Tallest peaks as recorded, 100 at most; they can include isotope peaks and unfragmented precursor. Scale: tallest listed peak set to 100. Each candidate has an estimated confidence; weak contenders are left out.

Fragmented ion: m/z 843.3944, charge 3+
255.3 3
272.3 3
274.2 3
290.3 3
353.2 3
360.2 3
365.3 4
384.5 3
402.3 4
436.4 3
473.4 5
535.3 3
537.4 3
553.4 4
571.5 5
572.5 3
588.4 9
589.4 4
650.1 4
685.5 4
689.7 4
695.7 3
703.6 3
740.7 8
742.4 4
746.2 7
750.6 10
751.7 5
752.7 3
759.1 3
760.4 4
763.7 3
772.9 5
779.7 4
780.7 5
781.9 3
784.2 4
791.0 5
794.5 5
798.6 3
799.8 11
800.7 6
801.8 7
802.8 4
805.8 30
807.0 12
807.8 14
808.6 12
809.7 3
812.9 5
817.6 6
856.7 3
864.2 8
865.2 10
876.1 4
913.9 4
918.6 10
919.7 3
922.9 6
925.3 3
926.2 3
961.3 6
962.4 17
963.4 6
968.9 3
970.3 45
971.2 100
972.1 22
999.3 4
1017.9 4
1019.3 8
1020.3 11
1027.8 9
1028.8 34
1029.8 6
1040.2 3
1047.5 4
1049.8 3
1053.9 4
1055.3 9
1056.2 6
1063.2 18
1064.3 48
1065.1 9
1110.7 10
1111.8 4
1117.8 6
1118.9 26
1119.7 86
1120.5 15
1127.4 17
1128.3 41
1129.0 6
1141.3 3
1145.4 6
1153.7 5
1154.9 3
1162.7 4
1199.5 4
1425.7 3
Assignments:
mz,ion
971.2,y(17)²⁺
1064.3,y(19)²⁺
1128.3,y(20)²⁺
1028.8,y(18)²⁺
805.8,b(14)²⁺ or y(21)³⁺
962.4,y(17)-H2O²⁺ or y(17)-NH3²⁺
865.2,y(15)²⁺
918.6,y(8)
1055.3,y(19)-H2O²⁺
588.4,b(5)
817.6,y(7)
589.4,b(5) iso1
402.3,b(3)
760.4,y(6)
1047.5,y(9)
274.2,b(2)
919.7,y(8) iso1
Ranked matches:
- LC(cam)QADPDLDSDK(+8)DETGAYLIDR(+10) [firm]
Molecular formula: C92[13C]12H164N22[15N]6O42S
Precursor error: +4.4 ppm
Matched intensity: 36%
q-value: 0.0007
From protein: BTB/POZ domain-containing protein KCTD5 (Kctd5, Q8VC57)
Location: 73-94
Species: Mus musculus
Observed mass: 2527.161 Da

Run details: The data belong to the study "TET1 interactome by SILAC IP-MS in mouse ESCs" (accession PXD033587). Sample origin: Mus musculus. Sample details: material: embryonic stem cells; silac mix: empty vector IP (light) vs Tet1 FLAG IP (heavy). The digest was prepared with trypsin. Peptides were fragmented with CID and the spectra were recorded on LTQ Orbitrap Velos. Fragment masses are of low resolution, good to about 0.5 m/z.